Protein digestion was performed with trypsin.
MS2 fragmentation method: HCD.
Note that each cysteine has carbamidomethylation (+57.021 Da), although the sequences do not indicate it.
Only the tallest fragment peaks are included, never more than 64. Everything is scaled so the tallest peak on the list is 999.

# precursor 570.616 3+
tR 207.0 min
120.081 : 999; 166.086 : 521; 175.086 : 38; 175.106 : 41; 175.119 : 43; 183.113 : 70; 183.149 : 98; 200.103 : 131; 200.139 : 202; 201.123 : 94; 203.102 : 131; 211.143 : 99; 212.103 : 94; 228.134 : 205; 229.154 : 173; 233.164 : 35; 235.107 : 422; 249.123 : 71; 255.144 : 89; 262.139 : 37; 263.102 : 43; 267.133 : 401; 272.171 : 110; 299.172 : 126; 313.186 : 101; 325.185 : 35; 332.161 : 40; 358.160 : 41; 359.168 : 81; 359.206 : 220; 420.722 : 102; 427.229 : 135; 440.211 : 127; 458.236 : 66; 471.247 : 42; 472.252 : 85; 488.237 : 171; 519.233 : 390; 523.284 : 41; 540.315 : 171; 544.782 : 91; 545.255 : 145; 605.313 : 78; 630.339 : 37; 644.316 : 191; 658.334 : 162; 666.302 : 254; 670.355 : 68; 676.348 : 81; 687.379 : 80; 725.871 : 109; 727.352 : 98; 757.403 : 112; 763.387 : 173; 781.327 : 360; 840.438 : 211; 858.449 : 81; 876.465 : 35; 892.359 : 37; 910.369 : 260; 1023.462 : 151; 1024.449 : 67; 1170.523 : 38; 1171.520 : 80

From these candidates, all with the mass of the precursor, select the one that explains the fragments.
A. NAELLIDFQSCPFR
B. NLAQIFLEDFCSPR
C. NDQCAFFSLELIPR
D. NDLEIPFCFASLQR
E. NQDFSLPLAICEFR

NLAQIFLEDFCSPR, choice B. Totals of matched b and y ions: 2 for A, 14 for B, 2 for C, 1 for D and 1 for E.

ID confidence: 99%
Peak assignments: y1 = 175.119, y2 = 272.171, y3 = 359.206, y4 = 519.233, y5 = 666.302, y6 = 781.327, y7 = 910.369, y8 = 1023.462, y9 = 1170.523, b2 = 228.134, b3 = 299.172, b4 = 427.229, b5 = 540.315, b6 = 687.379, y2-NH3 = 255.144, y7-H2O = 892.359, b5-NH3 = 523.284, b6-NH3 = 670.355, a2 = 200.139, int. AQ = 200.103, int. DF-CO = 235.107, int. DF = 263.102, int. LAQ = 313.186, int. LED = 358.160, immonium F = 120.081